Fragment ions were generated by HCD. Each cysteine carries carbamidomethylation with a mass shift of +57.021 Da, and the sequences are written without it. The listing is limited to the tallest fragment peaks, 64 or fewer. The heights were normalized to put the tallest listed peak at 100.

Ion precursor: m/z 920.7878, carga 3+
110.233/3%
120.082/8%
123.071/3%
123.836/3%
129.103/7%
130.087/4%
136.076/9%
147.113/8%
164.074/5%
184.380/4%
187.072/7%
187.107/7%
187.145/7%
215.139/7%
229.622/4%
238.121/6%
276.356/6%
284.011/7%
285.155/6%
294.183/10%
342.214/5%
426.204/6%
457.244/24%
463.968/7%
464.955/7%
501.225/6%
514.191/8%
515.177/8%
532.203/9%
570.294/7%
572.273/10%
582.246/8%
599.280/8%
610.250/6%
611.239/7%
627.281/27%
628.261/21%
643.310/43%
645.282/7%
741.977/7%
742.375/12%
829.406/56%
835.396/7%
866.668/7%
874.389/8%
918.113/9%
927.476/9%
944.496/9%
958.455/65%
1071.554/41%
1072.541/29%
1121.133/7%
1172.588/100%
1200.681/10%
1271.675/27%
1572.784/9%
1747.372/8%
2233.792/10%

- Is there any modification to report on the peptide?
  No, none.

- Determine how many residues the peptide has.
  25 residues long.

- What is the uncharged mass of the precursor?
  M = (m/z − 1.00728) × 3 = 2759.342 Da.

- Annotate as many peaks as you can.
  147.113 y1, 294.183 y2, 457.244 y3, 572.273 y4, 643.310 y5, 742.375 y6, 829.406 y7, 958.455 y8, 1071.554 y9, 1172.588 y10, 532.203 b5, 645.282 b6, 129.103 y1-H2O, 130.087 y1-NH3, 514.191 b5-H2O, 515.177 b5-NH3, 627.281 b6-H2O, 628.261 b6-NH3, 874.389 b8-NH3, 187.072 internal GE, 187.107 internal SV, 187.145 internal TI-CO, 215.139 internal TI, 285.155 internal VQG, 120.082 immonium F, 136.076 immonium Y

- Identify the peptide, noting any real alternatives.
  SDNNTIFVQGLGENVTIESVADYFK
Confidence in the match: high, 99%

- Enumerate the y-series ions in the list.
  y1, y2, y3, y4, y5, y6, y7, y8, y9 and y10.

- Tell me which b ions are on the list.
  b5 and b6.

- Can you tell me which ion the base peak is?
  m/z 1172.588 is y10: the last 10 residues (TIESVADYFK), charge 1+.

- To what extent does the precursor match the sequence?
  The calculated m/z is 920.7836, so the error is +4.5 ppm.